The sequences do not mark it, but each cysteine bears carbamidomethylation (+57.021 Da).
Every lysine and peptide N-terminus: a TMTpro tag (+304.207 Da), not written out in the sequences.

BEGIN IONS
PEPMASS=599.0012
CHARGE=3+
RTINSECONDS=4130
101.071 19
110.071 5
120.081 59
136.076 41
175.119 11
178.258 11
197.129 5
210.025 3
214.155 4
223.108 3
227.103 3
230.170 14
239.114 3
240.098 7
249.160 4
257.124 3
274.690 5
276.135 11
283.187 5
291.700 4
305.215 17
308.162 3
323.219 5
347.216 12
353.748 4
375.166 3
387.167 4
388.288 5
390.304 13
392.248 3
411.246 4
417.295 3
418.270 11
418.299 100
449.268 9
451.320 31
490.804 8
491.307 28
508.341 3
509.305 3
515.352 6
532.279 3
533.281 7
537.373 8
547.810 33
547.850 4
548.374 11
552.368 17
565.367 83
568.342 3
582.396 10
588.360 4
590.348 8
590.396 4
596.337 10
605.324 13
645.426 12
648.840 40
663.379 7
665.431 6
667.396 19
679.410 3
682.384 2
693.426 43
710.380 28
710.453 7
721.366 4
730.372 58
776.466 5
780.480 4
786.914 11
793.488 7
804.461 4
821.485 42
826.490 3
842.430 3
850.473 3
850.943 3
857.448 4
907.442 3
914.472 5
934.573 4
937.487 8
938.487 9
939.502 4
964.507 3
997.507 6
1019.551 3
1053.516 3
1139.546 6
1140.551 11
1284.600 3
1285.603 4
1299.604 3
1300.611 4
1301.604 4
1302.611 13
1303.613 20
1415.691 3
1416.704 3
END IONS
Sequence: SGFNFGTLDTK
Match confidence: 0.99
Formula: C69[13C]14H129N15[15N]4O24; Precursor mass error: +0.5 ppm; Matched intensity: 19%; Bonds covered: 10 of 10; Protein: Nuclear pore complex protein Nup153 (Nup153, E9Q3G8); Residues: 1035-1045; Species: Mus musculus; Precursor neutral mass: 1793.982 Da; Order not shown by the fragments: none
Peaks accounted for:
y1 451.320
y2 552.368
y3 667.396
y4 780.480
b1 392.248
b2 449.268
b3 596.337
b4 710.380
b5 857.448
b6 914.472
b7-H2O 997.507
a3 568.342
a4 682.384
immonium F 120.081
cleaved tag 305.215

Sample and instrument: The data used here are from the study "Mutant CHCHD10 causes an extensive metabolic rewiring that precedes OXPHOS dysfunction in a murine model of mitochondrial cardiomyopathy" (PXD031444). The material is from Mus musculus. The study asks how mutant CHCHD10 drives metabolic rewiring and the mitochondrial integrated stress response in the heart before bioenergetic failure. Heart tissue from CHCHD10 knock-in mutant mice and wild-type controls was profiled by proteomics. Recorded for this sample: material: heart. Proteins were digested with trypsin. The peptide ions were fragmented by HCD; the mass spectrometer was Orbitrap Fusion Lumos.